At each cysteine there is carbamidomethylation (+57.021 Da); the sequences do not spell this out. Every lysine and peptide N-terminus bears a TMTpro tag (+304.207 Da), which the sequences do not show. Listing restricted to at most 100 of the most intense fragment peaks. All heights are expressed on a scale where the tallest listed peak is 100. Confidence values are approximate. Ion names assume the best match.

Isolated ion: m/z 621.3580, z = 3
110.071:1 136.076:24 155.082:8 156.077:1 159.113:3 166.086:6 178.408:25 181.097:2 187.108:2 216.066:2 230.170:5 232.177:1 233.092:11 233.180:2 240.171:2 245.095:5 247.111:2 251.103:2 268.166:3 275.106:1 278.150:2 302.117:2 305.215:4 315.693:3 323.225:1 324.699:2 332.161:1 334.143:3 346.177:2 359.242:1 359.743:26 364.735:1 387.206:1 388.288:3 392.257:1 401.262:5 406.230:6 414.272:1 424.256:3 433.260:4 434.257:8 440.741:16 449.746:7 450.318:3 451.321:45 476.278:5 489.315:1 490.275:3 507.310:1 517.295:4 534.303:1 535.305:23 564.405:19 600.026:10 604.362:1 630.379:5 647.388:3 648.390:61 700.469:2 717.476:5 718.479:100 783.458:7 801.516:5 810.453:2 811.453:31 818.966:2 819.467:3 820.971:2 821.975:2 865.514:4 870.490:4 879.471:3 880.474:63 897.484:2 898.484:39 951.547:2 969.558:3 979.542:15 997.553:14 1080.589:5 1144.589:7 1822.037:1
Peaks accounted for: 136.076 -> immonium Y; 155.082 -> internal PG; 159.113 -> internal SV-CO; 187.108 -> internal SV; 233.092 -> internal YS-H2O; 245.095 -> internal M(+15.99)P; 247.111 -> internal VM(+15.99); 251.103 -> internal YS; 268.166 -> internal PGL; 302.117 -> internal M(+15.99)PG; 305.215 -> tag ion; 334.143 -> internal SVM(+15.99); 359.743 -> y4++; 401.262 -> y5-CH4SO++; 433.260 -> y5++; 434.257 -> b1; 451.321 -> y1; 507.310 -> a2; 517.295 -> b2-H2O; 535.305 -> b2; 564.405 -> y2; 600.026 -> precursor-CH4SO+++; 630.379 -> b3-H2O; 648.390 -> b3; 700.469 -> y4-H2O; 718.479 -> y4; 783.458 -> a4; 801.516 -> y5-CH4SO; 811.453 -> b4; 865.514 -> y5; 870.490 -> a5; 880.474 -> b5-H2O; 898.484 -> b5; 969.558 -> a6; 979.542 -> b6-H2O; 997.553 -> b6; 1080.589 -> b7-CH4SO; 1144.589 -> b7
Candidates: {"ETLYSVM(+15.99)PGLK": 0.99}
Modifications: oxidation on M7 | Formula: C72[13C]14H142N14[15N]4O24S | Error: +0.3 ppm | Intensity explained: 80% | Source protein: Inter-alpha-trypsin inhibitor heavy chain H4 (ITIH4, Q3T052) | Location: 802-812 | Measured neutral mass: 1861.052 Da | Residues the ladder does not order: P8-G9

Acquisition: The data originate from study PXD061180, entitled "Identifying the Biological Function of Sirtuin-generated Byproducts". The sample material stems from Homo sapiens. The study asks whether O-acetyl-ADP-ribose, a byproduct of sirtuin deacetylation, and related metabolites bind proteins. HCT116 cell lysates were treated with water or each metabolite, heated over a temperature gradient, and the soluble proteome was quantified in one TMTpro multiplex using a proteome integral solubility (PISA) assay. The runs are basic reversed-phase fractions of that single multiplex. Sample conditions: strain: HCT116; material: cell lysate; extract: soluble fraction after 48-58 °C heat gradient; multiplexed treatments: water control, O-acetyl-ADP-ribose, ADP-ribose, nicotinamide, NAD, AMP (1 mM each). The digest was prepared with trypsin. These are HCD spectra acquired on Orbitrap Fusion Lumos.